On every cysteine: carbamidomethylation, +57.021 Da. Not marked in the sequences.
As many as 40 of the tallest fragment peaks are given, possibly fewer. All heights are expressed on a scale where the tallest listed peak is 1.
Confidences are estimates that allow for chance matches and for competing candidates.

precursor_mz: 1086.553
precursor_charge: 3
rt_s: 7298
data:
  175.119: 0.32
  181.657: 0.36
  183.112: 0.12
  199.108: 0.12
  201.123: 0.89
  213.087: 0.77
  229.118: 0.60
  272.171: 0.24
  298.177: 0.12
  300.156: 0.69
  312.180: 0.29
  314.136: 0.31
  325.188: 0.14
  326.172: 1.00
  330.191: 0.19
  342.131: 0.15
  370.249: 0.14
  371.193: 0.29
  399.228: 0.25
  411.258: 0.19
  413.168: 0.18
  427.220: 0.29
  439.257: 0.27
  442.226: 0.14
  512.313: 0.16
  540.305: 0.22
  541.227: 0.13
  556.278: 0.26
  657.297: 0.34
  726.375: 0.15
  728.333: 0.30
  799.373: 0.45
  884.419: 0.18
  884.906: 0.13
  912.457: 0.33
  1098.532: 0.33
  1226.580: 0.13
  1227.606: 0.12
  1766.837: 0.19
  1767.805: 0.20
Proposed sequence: DLAAAGGLGLITPDLIPDEAQQWLAASEEHR (prob. 99%)
Theoretical neutral mass: 3256.6364 Da
Cleavages seen: 15 of 30
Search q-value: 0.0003
Annotated peaks: internal-PDL at 326.172 | a2 at 201.123 | internal-PD at 213.087 | b3 at 300.156 | b2 at 229.118 | y7 at 799.373 | y5 at 657.297 | y9 at 1098.532 | y8 at 912.457 | y1 at 175.119 | internal-TPD at 314.136 | y6 at 728.333 | b4 at 371.193 | y2 at 312.180 | internal-ITPD at 427.220 | internal-PDLI at 439.257 | b7 at 556.278 | y15 at 1766.837 | internal-PDEA at 413.168 | internal-PDE at 342.131 | b9 at 726.375 | b5 at 442.226 | y10 at 1226.580 | internal-PDEAQ at 541.227 | internal-TP at 199.108

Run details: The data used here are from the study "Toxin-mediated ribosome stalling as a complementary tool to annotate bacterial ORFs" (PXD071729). Sample origin: Mycobacterium tuberculosis H37Rv. The sample was digested using trypsin. Note that the instrument was Orbitrap Eclipse.